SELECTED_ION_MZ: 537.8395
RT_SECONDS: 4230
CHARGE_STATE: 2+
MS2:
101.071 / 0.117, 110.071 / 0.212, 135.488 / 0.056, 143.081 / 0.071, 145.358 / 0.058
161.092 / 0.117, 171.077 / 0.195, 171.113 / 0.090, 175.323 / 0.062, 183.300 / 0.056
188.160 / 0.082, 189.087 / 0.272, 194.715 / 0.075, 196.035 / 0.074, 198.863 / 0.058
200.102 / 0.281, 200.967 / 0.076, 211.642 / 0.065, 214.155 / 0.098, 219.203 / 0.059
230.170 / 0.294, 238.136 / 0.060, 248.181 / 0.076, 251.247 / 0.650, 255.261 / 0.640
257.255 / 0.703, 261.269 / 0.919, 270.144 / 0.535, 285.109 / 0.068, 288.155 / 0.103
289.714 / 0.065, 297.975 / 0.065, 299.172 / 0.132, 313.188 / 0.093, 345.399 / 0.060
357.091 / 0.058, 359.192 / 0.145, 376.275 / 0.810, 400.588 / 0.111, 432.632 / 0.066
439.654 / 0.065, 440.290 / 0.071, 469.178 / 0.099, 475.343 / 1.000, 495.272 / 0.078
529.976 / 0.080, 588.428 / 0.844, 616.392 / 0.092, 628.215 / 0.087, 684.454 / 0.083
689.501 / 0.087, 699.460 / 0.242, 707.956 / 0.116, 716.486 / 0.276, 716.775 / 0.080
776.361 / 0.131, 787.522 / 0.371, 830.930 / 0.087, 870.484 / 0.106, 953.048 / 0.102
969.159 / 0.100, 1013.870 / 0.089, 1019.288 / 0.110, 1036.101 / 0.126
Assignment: STVAQIVK[TMT6plex] (prob. 0.99)
PTMs: a TMT 6/10/11-plex tag on K8 | Theoretical neutral mass: 1073.6647 Da | Mass error: -0.3 ppm | Bond coverage: 6 of 7 | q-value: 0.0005 | Protein: ATP synthase subunit alpha (MGAL_10B056553, A0A8B6CRC1)
Ions assigned: 101.071 is immonium Q | 161.092 is a2 | 171.077 is b2-18 | 189.087 is b2 | 230.170 is tag ion | 270.144 is b3-18 | 288.155 is b3 | 299.172 is internal VAQ | 313.188 is internal AQI | 359.192 is b4 | 376.275 is y1 | 475.343 is y2 | 588.428 is y3 | 699.460 is y4-17 | 716.486 is y4 | 787.522 is y5

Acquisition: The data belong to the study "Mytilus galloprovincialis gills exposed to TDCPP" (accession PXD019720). Organism(s): Mytilus galloprovincialis. Recorded for this sample: run type: fraction series; material: gills; mixed conditions: control, solvent control (acetone) and TDCPP 10 µg/L at 7 and 28 days; extract: high pH reversed-phase peptide fraction; fraction: fraction 8. Enzyme used for proteolysis: trypsin. Mass spectrometer: LTQ Orbitrap Elite.